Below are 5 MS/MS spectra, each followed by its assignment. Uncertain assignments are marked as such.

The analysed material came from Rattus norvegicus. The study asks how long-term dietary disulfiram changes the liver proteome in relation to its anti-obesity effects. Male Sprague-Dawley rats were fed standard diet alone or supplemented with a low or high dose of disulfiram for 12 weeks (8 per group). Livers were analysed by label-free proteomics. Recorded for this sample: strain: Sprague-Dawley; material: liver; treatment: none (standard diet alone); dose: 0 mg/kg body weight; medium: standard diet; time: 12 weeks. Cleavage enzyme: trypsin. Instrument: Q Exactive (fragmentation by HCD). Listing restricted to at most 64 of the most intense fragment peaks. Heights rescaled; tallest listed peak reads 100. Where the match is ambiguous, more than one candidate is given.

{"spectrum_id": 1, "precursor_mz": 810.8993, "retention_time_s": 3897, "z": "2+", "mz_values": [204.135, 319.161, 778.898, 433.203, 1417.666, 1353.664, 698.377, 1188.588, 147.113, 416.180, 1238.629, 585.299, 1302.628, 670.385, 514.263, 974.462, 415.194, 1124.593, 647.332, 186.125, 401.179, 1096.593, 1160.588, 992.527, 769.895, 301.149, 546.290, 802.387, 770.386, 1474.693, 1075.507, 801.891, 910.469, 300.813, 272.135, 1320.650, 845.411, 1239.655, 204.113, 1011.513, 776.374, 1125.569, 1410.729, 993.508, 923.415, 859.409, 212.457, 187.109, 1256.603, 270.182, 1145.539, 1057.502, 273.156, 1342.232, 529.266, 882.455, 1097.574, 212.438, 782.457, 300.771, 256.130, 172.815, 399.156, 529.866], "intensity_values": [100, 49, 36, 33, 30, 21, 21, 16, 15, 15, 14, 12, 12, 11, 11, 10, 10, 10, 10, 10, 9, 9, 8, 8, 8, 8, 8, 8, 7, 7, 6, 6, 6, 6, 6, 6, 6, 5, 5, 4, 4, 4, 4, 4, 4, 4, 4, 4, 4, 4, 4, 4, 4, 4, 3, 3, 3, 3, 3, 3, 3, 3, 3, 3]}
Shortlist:
1. RDEIAIM(ox)ETINN(deam)GK (99%)
PTMs: oxidation on M7 and deamidation on N12
Calculated monoisotopic mass: 1619.7825 Da
Mass error: +1.0 ppm
Matched intensity: 79%
Bond coverage: 12 of 13
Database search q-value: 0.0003
Ion assignments: y1 at 147.113, y2-H2O at 186.125, y2-NH3 at 187.109, y2 at 204.135, b2 at 272.135, y3-H2O at 301.149, y3 at 319.161, b3 at 401.179, y4-H2O at 415.194, y4-NH3 at 416.180, y4 at 433.203, b4 at 514.263, y5-NH3 at 529.266, y5 at 546.290, b5 at 585.299, y6 at 647.332, a6 at 670.385, b6 at 698.377, y7 at 776.374, precursor-CH4SO^2+ at 778.898, precursor-H2O^2+ at 801.891, precursor-NH3^2+ at 802.387, b7 at 845.411, b8-CH4SO at 910.469, y8 at 923.415, b8 at 974.462, b9-CH4SO at 1011.513, b9-H2O at 1057.502, b9 at 1075.507, b10-CH4SO at 1124.593, b10 at 1188.588, b11 at 1302.628, b12-CH4SO at 1353.664, b12 at 1417.666, b13 at 1474.693

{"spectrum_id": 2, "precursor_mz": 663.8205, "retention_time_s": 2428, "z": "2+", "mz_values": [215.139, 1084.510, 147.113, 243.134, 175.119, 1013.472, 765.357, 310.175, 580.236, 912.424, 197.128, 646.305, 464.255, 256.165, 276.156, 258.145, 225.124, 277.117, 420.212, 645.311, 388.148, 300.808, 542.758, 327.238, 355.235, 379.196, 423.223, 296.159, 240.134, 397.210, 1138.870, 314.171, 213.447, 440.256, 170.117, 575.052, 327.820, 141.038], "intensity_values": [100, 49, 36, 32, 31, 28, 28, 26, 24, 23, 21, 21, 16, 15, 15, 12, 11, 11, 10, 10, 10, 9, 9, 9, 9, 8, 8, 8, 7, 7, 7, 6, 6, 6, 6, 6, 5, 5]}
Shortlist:
1. EIATFK(cam)C(cam)SGEK (90%)
PTMs: carbamidomethylation on K6 and carbamidomethylation on C7
Calculated monoisotopic mass: 1325.6286 Da
Mass error: -1.6 ppm
Matched intensity: 61%
Bond coverage: 8 of 10
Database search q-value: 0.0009
Ion assignments: y1 at 147.113, a2 at 215.139, b2-H2O at 225.124, b2 at 243.134, y2-H2O at 258.145, y2 at 276.156, b3-H2O at 296.159, b3 at 314.171, b4-H2O at 397.210, y4 at 420.212, y9^2+ at 542.758, y5 at 580.236, y6 at 765.357, y7 at 912.424, y8 at 1013.472, y9 at 1084.510

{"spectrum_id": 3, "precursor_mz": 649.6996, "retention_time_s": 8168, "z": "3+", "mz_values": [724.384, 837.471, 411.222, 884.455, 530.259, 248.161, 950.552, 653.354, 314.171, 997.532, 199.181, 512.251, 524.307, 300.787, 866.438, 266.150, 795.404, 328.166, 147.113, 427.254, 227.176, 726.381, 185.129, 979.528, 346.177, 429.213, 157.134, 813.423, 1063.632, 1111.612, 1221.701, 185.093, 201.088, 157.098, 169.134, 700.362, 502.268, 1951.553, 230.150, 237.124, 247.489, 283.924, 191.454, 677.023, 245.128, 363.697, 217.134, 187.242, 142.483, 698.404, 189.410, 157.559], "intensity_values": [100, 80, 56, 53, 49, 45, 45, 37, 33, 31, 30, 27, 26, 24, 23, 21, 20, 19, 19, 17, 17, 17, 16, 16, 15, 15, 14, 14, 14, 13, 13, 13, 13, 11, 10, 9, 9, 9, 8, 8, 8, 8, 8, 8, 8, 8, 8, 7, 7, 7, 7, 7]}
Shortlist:
1. PSPFTPVSALLLAEIYTK (99%)
PTMs: none
Calculated monoisotopic mass: 1946.0765 Da
Mass error: +0.3 ppm
Matched intensity: 85%
Bond coverage: 14 of 17
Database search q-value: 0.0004
Ion assignments: y1 at 147.113, a2 at 157.098, AL-CO internal at 157.134, b2 at 185.093, AL internal at 185.129, LL-CO internal at 199.181, AE internal at 201.088, PF-CO internal at 217.134, LL internal at 227.176, y2-H2O at 230.150, PF internal at 245.128, y2 at 248.161, LAE internal at 314.171, PFT-H2O internal at 328.166, PFT internal at 346.177, y3 at 411.222, LLAE internal at 427.254, b4 at 429.213, a5 at 502.268, b5-H2O at 512.251, y4 at 524.307, b5 at 530.259, y5 at 653.354, y6 at 724.384, b7 at 726.381, b8-H2O at 795.404, b8 at 813.423, y7 at 837.471, b9-H2O at 866.438, b9 at 884.455, y8 at 950.552, b10-H2O at 979.528, b10 at 997.532, y9 at 1063.632, y11 at 1221.701

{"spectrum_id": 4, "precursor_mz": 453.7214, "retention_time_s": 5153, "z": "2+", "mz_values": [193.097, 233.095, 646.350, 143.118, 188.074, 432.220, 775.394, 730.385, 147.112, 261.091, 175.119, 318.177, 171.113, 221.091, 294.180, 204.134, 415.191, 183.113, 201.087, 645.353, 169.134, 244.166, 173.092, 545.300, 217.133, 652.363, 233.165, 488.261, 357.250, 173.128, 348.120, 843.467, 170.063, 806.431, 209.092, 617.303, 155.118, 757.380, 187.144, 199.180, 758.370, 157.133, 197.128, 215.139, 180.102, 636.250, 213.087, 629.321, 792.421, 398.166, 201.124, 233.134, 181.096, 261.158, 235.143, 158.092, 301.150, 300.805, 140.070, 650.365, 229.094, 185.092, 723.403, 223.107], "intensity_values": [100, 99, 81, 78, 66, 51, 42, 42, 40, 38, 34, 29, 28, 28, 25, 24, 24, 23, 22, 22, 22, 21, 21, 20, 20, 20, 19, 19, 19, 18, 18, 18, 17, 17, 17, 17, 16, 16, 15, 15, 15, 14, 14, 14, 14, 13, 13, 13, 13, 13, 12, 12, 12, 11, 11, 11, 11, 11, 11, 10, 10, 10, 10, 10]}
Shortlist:
1. METINNGK (99%)
PTMs: none
Calculated monoisotopic mass: 905.4277 Da
Mass error: +0.6 ppm
Matched intensity: 32%
Bond coverage: 7 of 7
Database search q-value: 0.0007
Ion assignments: y1 at 147.112, y2 at 204.134, a2 at 233.095, b2 at 261.091, y3-NH3 at 301.150, y3 at 318.177, y4-NH3 at 415.191, y4 at 432.220, y5 at 545.300, y6-NH3 at 629.321, y6 at 646.350, y7-H2O at 757.380, y7-NH3 at 758.370, y7 at 775.394

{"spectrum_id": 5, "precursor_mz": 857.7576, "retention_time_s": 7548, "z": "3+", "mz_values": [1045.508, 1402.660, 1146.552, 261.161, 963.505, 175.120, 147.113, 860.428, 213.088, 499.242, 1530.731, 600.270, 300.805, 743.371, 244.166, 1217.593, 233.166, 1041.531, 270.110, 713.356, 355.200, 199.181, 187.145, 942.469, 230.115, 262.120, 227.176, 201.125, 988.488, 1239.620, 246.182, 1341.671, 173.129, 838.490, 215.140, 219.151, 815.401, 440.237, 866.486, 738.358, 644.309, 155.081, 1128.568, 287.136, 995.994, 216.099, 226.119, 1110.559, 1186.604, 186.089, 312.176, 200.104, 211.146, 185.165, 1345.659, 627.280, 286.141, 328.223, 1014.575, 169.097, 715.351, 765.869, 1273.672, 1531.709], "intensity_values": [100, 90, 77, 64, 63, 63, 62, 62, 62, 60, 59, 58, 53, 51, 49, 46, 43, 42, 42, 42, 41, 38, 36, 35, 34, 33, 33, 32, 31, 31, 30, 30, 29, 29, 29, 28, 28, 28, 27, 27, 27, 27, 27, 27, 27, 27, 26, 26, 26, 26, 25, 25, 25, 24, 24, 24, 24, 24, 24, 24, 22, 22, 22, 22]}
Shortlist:
1. AGAPN(deam)GLFNVVQGGAATGQFLC(cam)QHR (50%)
2. AGAPNGLFN(deam)VVQGGAATGQFLC(cam)QHR (45%)
The fragments leave the site open.
Ion assignments (first sequence): y1 at 175.120, GGA internal at 186.089, b3 at 200.104, GAP internal at 226.119, ATG internal at 230.115, PN(deam)G internal at 270.110, N(deam)GL internal at 286.141, TGQ internal at 287.136, y2 at 312.176, y3 at 440.237, y4 at 600.270, PN(deam)GLFN internal at 644.309, y5 at 713.356, y14^2+ at 765.869, y15^2+ at 815.401, y6 at 860.428, b10 at 942.469, y7 at 988.488, b11 at 1041.531, y8 at 1045.508, y9 at 1146.552, y22^2+ at 1186.604, y10 at 1217.593, y12 at 1345.659, y13 at 1402.660, y14 at 1530.731